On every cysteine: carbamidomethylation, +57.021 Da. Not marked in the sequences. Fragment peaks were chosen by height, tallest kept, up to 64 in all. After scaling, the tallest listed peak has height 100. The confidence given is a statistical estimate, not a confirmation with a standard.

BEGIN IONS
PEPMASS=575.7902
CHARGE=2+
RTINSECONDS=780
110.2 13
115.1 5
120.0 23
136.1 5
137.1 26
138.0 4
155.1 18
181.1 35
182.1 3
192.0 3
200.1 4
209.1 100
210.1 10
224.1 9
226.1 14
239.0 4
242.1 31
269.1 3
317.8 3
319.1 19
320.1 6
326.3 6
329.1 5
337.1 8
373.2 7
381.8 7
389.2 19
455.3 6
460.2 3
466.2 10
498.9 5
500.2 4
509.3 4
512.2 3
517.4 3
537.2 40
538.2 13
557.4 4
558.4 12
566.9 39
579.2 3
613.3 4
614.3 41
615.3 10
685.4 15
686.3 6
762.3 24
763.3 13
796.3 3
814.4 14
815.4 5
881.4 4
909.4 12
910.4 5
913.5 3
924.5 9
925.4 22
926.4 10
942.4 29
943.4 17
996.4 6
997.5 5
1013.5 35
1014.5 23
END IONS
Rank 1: HAQEAPQFSK(+8.01)
Conf.: 99%
Bonds covered: 9 of 9
Protein match: Protein FMP52, mitochondrial (FMP52, P40008)
Location: 19-28
Neutral mass: 1149.566 Da
Residues whose order the peaks leave open: none
Fragment matches: y1 (155.1), y2 (242.1), y3 (389.2), y4 (517.4), y5 (614.3), y6 (685.4), y7 (814.4), y8 (942.4), y9 (1013.5), b2 (209.1), b3 (337.1), b4 (466.2), b5 (537.2), b7 (762.3), b8 (909.4), y1-18 (137.1), y2-18 (224.1), y4-17 (500.2), y7-18 (796.3), y8-18 (924.5), y8-17 (925.4), b2-17 (192.0), b3-18 (319.1), a2 (181.1), a5 (509.3), a8 (881.4), prec-18^2 (566.9), immonium F (120.0), b5 isotope (538.2), y5 isotope (615.3), y6 isotope (686.3), b7 isotope (763.3), y7 isotope (815.4), b8 isotope (910.4), y8-17 isotope (926.4), y8 isotope (943.4), y9 isotope (1014.5)

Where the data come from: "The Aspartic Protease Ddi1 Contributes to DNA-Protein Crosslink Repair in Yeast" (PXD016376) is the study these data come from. The sample was prepared from Saccharomyces cerevisiae. The sample: material: chromatin fraction. enzyme=trypsin. Recorded with HCD fragmentation (instrument: Orbitrap Fusion). Low-resolution MS/MS; allow 0.5 m/z on fragment masses.